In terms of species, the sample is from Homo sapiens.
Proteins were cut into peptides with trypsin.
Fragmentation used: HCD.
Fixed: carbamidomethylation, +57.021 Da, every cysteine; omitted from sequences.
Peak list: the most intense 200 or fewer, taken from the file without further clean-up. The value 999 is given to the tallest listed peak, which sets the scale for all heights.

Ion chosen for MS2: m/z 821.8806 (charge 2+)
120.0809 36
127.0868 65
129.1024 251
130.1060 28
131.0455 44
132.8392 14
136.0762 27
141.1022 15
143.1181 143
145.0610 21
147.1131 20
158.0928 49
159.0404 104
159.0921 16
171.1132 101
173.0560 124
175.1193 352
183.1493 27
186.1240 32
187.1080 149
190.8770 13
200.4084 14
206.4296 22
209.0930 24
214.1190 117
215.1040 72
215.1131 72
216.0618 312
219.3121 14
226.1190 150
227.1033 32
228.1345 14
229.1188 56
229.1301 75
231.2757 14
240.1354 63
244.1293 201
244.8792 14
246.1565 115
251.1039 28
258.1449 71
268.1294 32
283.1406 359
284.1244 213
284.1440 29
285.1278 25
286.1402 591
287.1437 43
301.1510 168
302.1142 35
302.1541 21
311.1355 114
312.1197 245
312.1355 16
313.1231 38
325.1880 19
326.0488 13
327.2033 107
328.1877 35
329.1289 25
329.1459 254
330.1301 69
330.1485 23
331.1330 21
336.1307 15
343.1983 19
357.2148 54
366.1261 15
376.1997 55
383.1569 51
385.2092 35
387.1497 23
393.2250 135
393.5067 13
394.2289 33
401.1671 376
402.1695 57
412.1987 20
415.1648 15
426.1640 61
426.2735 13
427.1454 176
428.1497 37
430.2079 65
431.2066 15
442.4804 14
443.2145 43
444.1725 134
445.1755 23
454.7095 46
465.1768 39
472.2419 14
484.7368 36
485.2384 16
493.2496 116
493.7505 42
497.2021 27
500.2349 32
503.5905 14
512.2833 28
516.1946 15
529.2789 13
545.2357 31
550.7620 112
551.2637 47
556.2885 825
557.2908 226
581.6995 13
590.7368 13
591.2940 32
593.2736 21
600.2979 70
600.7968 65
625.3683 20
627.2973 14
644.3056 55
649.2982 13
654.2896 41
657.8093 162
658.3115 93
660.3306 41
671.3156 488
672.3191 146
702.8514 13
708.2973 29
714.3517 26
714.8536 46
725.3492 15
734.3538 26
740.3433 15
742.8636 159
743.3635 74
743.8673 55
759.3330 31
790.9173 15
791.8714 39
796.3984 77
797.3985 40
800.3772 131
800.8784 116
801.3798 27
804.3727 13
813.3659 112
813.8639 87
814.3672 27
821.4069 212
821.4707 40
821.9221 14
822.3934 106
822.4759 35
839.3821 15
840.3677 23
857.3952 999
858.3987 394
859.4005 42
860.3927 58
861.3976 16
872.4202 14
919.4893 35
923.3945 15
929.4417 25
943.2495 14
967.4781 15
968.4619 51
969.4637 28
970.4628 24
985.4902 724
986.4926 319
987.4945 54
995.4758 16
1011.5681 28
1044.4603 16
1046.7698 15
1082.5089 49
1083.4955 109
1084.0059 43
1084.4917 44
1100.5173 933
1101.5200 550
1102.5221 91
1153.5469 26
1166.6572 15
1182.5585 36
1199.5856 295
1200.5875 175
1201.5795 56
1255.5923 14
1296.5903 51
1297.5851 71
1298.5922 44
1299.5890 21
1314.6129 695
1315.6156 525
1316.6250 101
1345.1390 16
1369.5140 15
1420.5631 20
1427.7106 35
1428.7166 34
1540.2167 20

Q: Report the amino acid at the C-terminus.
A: Arginine, symbol R.

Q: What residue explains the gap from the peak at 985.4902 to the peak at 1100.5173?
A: The gap equals 115.0271 and corresponds to aspartate (D), which has a residue mass of 115.0269.

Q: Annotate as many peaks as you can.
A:
857.3952: y6
1100.5173: y8
556.2885: y4
985.4902: y7
1314.6129: y10
286.1402: GID internal
1101.5200: y8 iso1
1315.6156: y10 iso1
671.3156: y5
858.3987: y6 iso1
175.1193: y1
986.4926: y7 iso1
216.0618: b2
1199.5856: y9
329.1459: b3
312.1197: b3-NH3
557.2908: y4 iso1
244.1293: DK internal
427.1454: b4-NH3
1200.5875: y9 iso1
301.1510: a3
657.8093: y10++
742.8636: y12++
187.1080: DV-CO internal
672.3191: y5 iso1
143.1181: GI-CO internal
393.2250: y3
444.1725: b4
493.2496: y7++
246.1565: y2
311.1355: b3-H2O
813.3659: precursor-NH3++
550.7620: y8++
1083.4955: y8-NH3
159.0404: b1
1316.6250: y10 iso2
171.1132: GI internal
658.3115: y10++ iso1
1102.5221: y8 iso2
813.8639: precursor-NH3++ iso1
229.1301: y2-NH3
743.3635: y12++ iso1
215.1040: DV internal
1297.5851: y10-NH3
600.2979: y9++
330.1301: DVD internal
600.7968: y9++ iso1
430.2079: DKW internal
426.1640: b4-H2O
229.1188: ID internal
376.1997: y3-NH3
743.8673: y12++ iso2
987.4945: y7 iso2
968.4619: y7-NH3
158.0928: y1-NH3
1082.5089: y8-H2O
551.2637: y8++ iso1
1084.4917: y8-NH3 iso1
131.0455: a1
1298.5922: y10-NH3 iso1
287.1437: GID internal iso1
443.2145: IDVD internal
859.4005: y6 iso2
493.7505: y7++ iso1
654.2896: y5-NH3
465.1768: WDY internal
313.1231: b3-NH3 iso1
428.1497: b4-NH3 iso1
120.0809: immonium F
484.7368: y7-NH3++
1182.5585: y9-NH3
385.2092: GIDV internal
302.1142: WD internal
328.1877: IDV internal
394.2289: y3 iso1
591.2940: y9-H2O++
545.2357: DKWD internal
969.4637: y7-NH3 iso1
136.0762: immonium Y
497.2021: DYFA internal
814.3672: precursor-NH3++ iso2
734.3538: y12-NH3++
714.3517: y11++
970.4628: y7-NH3 iso2
330.1485: b3 iso1
840.3677: y6-NH3
445.1755: b4 iso1
1299.5890: y10-NH3 iso2
331.1330: DVD internal iso1
302.1541: a3 iso1
593.2736: KWDY internal
343.1983: VDK internal
312.1355: b3-H2O iso1
485.2384: y7-NH3++ iso1
159.0921: immonium W
839.3821: y6-H2O
967.4781: y7-H2O
529.2789: VDKW internal
649.2982: y10-NH3++

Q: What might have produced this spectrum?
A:
1. [+43.0058]-N[+0.9840]GIDVDKWDYFAR, 99%

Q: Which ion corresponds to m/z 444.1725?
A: The peak at m/z 444.1725 is the ion b4, which here means the first 4 residues (NGID), charge 1+.

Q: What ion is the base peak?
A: The ion y6 gives the peak at m/z 857.3952; it corresponds to the last 6 residues (WDYFAR), charge 1+.